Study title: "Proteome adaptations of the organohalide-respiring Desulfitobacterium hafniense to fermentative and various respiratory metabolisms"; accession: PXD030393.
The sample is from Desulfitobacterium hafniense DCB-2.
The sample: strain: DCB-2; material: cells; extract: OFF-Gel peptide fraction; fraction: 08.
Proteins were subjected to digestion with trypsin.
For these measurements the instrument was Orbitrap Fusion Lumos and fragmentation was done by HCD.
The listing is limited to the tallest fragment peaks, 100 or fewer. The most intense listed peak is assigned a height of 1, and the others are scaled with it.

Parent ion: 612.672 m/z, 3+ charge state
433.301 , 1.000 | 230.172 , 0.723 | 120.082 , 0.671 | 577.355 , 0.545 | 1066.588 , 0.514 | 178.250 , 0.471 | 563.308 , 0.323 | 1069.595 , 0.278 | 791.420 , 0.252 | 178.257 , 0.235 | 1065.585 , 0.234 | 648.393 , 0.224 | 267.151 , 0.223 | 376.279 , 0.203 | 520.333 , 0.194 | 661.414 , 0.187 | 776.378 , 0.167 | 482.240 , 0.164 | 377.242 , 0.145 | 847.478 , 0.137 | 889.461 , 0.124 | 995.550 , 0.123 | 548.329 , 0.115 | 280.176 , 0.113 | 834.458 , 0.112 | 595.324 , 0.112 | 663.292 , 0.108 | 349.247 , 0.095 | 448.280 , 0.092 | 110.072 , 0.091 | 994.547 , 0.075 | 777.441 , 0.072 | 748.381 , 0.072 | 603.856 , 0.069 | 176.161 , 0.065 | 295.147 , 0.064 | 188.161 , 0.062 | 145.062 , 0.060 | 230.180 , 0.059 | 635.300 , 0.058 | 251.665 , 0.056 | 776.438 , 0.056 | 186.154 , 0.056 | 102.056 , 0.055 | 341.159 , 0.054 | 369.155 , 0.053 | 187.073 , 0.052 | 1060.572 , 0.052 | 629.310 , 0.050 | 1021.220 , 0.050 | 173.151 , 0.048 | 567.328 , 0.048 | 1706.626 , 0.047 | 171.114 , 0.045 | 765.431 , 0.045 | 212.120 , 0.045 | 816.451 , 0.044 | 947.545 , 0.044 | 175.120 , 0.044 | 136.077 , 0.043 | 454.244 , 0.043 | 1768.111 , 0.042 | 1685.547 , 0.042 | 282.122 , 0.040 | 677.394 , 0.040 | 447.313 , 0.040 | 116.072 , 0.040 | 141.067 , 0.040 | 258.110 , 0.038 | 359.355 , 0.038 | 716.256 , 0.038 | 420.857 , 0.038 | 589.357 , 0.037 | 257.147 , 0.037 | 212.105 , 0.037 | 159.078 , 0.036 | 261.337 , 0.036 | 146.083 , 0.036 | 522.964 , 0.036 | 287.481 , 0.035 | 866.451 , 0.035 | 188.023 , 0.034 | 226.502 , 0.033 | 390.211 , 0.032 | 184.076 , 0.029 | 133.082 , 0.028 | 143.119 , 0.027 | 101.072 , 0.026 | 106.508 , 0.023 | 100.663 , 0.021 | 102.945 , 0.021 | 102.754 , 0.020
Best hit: FFSGSHLILGEAGSGK[+229.1629]
Reliability: confident, 99%
Modifications: a TMT 6/10/11-plex tag on K16
Formula: C81[13C]4H131N20[15N]O24
Monoisotopic mass: 1834.9780 Da
Backbone bonds with an ion: 11 of 15
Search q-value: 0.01
Source protein: Uncharacterized protein (Dhaf_0837, B8FX14)
Location: 11-26
Organism: Desulfitobacterium hafniense
Stretches of unproven order: S3-H6
Peak identities: 433.30 y2+, 230.17 cleaved tag, 120.08 imm(F), 577.36 y4+, 648.39 y5+, 267.15 a2+, 376.28 y1+, 520.33 y3+, 776.38 b7+, 889.46 b8+, 280.18 y4-H2O++, 834.46 y7+, 663.29 b6+, 110.07 imm(H), 777.44 y6+, 748.38 a7+, 295.15 b2+, 635.30 a6+, 251.67 y3-H2O++, 102.06 imm(E), 369.16 int SGSH, 816.45 y7-H2O+, 947.55 y8+, 282.12 int GSH, 258.11 int GEA